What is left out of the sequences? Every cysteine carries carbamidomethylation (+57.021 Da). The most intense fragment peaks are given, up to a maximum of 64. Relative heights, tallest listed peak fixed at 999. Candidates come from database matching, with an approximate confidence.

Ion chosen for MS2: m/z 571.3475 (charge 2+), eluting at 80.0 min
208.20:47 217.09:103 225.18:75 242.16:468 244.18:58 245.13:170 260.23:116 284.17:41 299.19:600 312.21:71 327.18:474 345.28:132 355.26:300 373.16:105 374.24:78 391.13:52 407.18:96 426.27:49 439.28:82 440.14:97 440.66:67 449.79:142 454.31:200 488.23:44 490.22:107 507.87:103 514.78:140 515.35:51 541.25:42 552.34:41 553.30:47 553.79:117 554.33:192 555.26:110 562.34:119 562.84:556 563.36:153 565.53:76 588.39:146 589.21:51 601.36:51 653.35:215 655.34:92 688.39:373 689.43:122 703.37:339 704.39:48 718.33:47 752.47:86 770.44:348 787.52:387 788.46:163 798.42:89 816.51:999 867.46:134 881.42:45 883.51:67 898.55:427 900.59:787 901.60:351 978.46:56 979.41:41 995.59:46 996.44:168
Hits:
1. LQLVSNINLK | 0.99
Mods: none; Molecular formula: C51H92N14O15; Share of listed intensity explained: 47%; Protein match: Fimbrin (AB1Y20_003342, A0AB34JAL3); Location: 685-694; Order not shown by the fragments: none
Peaks accounted for:
225.18,b2-NH3
242.16,b2
260.23,y2
327.18,a3
355.26,b3
374.24,y3
426.27,a4
454.31,b4
514.78,y9 2+
541.25,b5
562.84,p-H2O 2+
601.36,y5
655.34,b6
688.39,y6
689.43,y6 isotope
770.44,y7-NH3
787.52,y7
788.46,y7 isotope
883.51,y8-NH3
900.59,y8
901.60,y8 isotope
995.59,b9

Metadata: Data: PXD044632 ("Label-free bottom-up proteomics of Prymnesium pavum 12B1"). The sample is from Prymnesium parvum. Experimental condition: strain: 12B1; material: lyophilized cell pellet; extract: tryptic peptides (urea/SDS lysate). The digestion used trypsin. Fragmentation was carried out by CID, with Orbitrap Fusion as the instrument. Fragment m/z values are accurate only to about 0.5.